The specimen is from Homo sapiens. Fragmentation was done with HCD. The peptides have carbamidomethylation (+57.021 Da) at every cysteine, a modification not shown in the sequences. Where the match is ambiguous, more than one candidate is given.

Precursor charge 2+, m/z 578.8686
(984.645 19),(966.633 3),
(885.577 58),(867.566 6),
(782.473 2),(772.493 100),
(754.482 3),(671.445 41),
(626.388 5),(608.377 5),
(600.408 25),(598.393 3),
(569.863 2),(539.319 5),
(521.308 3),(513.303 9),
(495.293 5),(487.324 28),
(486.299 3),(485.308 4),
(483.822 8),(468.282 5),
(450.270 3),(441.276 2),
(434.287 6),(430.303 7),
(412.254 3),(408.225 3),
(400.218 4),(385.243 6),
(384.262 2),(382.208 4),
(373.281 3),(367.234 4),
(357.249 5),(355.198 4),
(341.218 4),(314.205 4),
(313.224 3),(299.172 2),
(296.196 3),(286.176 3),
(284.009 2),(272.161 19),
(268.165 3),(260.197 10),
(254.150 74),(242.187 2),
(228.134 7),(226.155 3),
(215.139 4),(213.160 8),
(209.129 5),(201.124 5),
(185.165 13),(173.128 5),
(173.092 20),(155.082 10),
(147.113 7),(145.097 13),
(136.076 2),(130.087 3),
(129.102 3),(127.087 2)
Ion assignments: {"y1": 147.113, "y2": 260.197, "y3": 373.281, "y4": 430.303, "y5": 487.324, "y6": 600.408, "y7": 671.445, "y8": 772.493, "y9": 885.577, "y10": 984.645, "b2": 173.092, "b3": 272.161, "b4": 385.243, "y1-18": 129.102, "y1-17": 130.087, "y2-18": 242.187, "y8-18": 754.482, "y9-18": 867.566, "y9-18(2+)": 434.287, "y10-18": 966.633, "y10-18(2+)": 483.822, "b2-18": 155.082, "b3-18": 254.150, "b4-18": 367.234, "b5-18": 468.282, "b6-18": 539.319, "a2": 145.097, "a4": 357.249, "precursor-18(2+)": 569.863, "int. TV-28": 173.128, "int. VL-28": 185.165, "int. TV": 201.124, "int. VL": 213.160, "int. LT": 215.139, "int. LGG": 228.134, "int. LTA-18": 268.165, "int. LTA": 286.176, "int. TVL-18": 296.196, "int. ALGG": 299.172, "int. TVL": 314.205, "int. LGGI": 341.218}
Top candidate: ATVLTALGGILK [confident]
Modified residues: none
Theoretical neutral mass: 1155.7227 Da
Precursor mass error: -0.1 ppm
Share of listed intensity explained: 87%
Cleavages seen: 10 of 11
Source protein: Myoglobin (MB, P02144)
Precursor neutral mass: 1155.723 Da
Residues whose order the peaks leave open: A1-T2